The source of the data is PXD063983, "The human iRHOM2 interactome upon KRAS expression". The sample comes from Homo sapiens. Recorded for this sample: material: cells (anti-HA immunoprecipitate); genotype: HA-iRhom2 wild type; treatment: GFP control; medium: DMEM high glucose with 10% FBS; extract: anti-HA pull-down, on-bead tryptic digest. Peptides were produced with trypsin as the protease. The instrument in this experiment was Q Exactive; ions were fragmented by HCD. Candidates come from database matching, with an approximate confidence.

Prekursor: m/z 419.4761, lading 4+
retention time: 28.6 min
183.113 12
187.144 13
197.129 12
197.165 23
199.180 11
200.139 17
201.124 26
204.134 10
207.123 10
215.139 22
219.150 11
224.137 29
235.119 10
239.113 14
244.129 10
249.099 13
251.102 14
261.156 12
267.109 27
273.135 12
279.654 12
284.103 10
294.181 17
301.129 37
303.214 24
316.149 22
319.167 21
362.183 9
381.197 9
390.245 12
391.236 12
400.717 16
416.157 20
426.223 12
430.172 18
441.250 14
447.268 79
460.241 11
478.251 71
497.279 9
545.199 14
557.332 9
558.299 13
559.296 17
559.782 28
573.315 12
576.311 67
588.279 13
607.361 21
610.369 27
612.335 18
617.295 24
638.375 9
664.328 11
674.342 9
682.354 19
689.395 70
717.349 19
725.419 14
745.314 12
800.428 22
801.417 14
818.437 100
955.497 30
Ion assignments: 183.11 -> int(IS-H2O) | 201.12 -> int(IS) | 224.14 -> y4^2 | 239.11 -> int(HE-CO) | 249.10 -> int(HE-H2O) | 267.11 -> int(HE) | 273.14 -> int(YH-CO) | 279.65 -> y5-H2O^2 | 301.13 -> int(YH) | 303.21 -> y2 | 316.15 -> int(SLD) | 319.17 -> y8^3 | 390.25 -> y3 | 400.72 -> y7-H2O^2 | 416.16 -> int(DYH) | 430.17 -> int(YHE) | 447.27 -> y4 | 478.25 -> y8^2 | 545.20 -> int(DYHE) | 557.33 -> b5 | 558.30 -> y5-H2O | 559.78 -> y9^2 | 576.31 -> y5 | 617.30 -> y10^2 | 689.40 -> y6 | 717.35 -> y12^2 | 800.43 -> y7-H2O | 801.42 -> y7-NH3 | 818.44 -> y7 | 955.50 -> y8
Match: KISLDYHEIEGSKR
Confidence: 0.99
Bonds covered: 10 of 13 | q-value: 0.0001 | Protein match: Intermembrane lipid transfer protein VPS13C (VPS13C, Q709C8) | Location: 961-974 | Organism: Homo sapiens